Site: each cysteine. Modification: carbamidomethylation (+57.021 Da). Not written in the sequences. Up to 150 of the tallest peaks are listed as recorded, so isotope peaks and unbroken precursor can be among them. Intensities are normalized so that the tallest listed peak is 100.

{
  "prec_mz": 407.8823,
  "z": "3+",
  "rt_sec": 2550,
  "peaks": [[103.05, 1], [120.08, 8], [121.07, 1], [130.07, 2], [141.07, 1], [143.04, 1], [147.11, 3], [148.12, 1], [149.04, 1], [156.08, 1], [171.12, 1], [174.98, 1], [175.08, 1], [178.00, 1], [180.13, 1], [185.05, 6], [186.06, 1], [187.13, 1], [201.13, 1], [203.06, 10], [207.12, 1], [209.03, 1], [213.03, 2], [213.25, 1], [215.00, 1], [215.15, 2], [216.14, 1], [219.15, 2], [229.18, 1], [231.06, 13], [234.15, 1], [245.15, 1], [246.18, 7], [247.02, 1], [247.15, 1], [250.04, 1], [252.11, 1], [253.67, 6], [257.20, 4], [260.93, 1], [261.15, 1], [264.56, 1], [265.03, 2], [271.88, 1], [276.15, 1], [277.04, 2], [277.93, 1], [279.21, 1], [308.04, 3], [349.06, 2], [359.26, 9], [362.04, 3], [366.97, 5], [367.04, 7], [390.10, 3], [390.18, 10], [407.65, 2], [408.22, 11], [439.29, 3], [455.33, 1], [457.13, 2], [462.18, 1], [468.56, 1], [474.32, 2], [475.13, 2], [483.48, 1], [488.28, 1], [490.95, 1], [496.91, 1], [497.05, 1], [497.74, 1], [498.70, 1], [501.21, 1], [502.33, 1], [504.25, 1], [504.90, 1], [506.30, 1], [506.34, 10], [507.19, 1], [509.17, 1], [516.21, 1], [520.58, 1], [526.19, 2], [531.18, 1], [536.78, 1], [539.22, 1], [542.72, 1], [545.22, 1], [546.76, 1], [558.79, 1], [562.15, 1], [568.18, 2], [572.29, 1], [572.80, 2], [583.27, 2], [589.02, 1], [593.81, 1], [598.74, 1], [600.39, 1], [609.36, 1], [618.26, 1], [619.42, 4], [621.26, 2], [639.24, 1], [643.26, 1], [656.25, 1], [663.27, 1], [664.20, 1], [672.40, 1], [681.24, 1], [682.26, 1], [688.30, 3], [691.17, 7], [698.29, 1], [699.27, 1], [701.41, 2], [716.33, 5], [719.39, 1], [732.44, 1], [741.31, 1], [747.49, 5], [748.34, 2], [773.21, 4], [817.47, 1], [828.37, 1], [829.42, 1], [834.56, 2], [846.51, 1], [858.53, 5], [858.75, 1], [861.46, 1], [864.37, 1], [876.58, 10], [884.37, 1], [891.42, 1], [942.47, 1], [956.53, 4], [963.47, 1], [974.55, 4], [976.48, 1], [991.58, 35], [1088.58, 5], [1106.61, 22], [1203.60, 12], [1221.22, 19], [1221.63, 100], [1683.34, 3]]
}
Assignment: DDDEKLFIVK [0.99]
PTMs: none
Elemental formula: C55H88N12O19
Monoisotopic mass: 1220.6289 Da
Error: -3.1 ppm
Bond coverage: 8 of 9
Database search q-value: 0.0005
Protein's organism: Gossypium hirsutum
Stretches of unproven order: D3-E4
Fragment annotation:
147.11 y1
246.18 y2
359.26 y3
180.13 y3^2
506.34 y4
253.67 y4^2
619.42 y5
991.58 y8
1106.61 y9
231.06 b2
475.13 b4
716.33 b6
976.48 b8
858.53 y7-H2O
974.55 y8-NH3
1088.58 y9-H2O
698.29 b6-H2O
1221.63 p
120.08 immonium F
148.12 y1 M+1

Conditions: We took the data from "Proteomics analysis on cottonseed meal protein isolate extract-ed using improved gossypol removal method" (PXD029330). Biological source: Gossypium hirsutum. The sample: material: cottonseed meal protein isolate; treatment: gossypol removal (phosphoric acid in ethanol). Digestion: trypsin. For these measurements the instrument was TripleTOF 6600.